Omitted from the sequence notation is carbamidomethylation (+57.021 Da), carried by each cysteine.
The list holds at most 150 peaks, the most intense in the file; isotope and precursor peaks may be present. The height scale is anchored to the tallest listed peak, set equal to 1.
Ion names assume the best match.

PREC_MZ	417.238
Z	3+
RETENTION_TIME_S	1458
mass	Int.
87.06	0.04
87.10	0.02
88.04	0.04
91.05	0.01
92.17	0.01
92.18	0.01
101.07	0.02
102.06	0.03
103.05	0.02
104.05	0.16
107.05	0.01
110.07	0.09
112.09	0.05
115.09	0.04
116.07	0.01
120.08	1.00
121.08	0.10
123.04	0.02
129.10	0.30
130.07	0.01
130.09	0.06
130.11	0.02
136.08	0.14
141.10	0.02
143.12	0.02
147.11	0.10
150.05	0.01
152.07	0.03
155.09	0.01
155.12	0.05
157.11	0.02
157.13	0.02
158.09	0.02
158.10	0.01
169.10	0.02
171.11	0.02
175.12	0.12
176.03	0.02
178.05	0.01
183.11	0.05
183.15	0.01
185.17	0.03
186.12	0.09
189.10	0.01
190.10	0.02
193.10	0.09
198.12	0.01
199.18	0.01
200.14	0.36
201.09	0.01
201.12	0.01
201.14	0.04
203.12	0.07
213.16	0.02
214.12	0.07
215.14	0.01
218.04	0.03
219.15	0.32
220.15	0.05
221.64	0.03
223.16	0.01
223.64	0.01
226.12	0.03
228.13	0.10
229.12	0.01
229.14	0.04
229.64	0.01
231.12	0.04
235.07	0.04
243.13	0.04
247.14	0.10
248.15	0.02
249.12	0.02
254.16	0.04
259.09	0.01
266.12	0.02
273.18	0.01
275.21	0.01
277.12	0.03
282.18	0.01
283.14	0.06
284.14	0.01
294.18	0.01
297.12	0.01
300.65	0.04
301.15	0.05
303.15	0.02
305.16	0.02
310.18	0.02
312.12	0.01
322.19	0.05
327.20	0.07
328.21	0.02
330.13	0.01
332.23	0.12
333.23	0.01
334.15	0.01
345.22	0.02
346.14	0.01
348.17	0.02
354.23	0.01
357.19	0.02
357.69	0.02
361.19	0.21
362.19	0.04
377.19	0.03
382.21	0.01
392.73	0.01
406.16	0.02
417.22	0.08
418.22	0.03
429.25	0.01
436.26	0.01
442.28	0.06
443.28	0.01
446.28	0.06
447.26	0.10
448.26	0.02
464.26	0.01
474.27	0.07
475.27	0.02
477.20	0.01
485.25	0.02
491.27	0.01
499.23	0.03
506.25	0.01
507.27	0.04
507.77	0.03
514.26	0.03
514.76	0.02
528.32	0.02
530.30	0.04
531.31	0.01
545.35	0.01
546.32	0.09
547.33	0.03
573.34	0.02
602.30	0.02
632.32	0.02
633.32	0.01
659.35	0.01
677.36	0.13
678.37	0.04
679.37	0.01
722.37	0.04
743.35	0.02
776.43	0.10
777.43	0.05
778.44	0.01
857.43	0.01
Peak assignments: 147.11 y1 | 275.21 y2 | 332.23 y3 | 447.26 y4 | 546.32 y5 | 677.36 y6 | 776.43 y7 | 247.14 b2 | 361.19 b3 | 474.27 b4 | 573.34 b5 | 129.10 y1-H2O | 130.09 y1-NH3 | 429.25 y4-H2O | 528.32 y5-H2O | 659.35 y6-H2O | 436.26 y8-H2O^2+ | 219.15 a2 | 446.28 a4 | 545.35 a5 | 185.17 internal IV-CO | 186.12 internal GK | 200.14 internal NI-CO | 203.12 internal VM-CO | 213.16 internal IV | 214.12 internal VN | 228.13 internal NI | 231.12 internal VM | 301.15 internal DGK | 327.20 internal VNI | 346.14 internal MVD | 87.06 immonium N | 88.04 immonium D | 104.05 immonium M | 120.08 immonium F | 121.08 immonium F 13C | 130.11 y1-H2O 13C | 201.14 internal NI-CO 13C | 220.15 a2 13C | 229.14 internal NI 13C | 248.15 b2 13C | 328.21 internal VNI 13C | 333.23 y3 13C | 362.19 b3 13C | 448.26 y4 13C | 475.27 b4 13C | 547.33 y5 13C | 678.37 y6 13C | 679.37 y6 13C2 | 777.43 y7 13C | 778.44 y7 13C2
Candidate sequences:
* FVNIVMVDGKK (0.99)
Chemical formula: C57H96N14O15S
Calculated monoisotopic mass: 1248.6900 Da
Bonds covered: 9 of 10
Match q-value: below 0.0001
Species: Aliivibrio salmonicida
Precursor neutral mass: 1248.692 Da
Residues whose order the peaks leave open: F1-V2

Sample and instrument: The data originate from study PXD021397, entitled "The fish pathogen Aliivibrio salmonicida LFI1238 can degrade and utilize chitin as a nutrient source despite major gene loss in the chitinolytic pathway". Source organism: Aliivibrio salmonicida LFI1238. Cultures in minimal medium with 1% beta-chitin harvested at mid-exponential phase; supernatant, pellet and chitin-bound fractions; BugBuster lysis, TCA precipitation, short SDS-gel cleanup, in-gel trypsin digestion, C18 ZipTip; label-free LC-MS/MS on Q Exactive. Proteins were proteolysed with trypsin. Mass spectrometer Q Exactive, fragmentation HCD.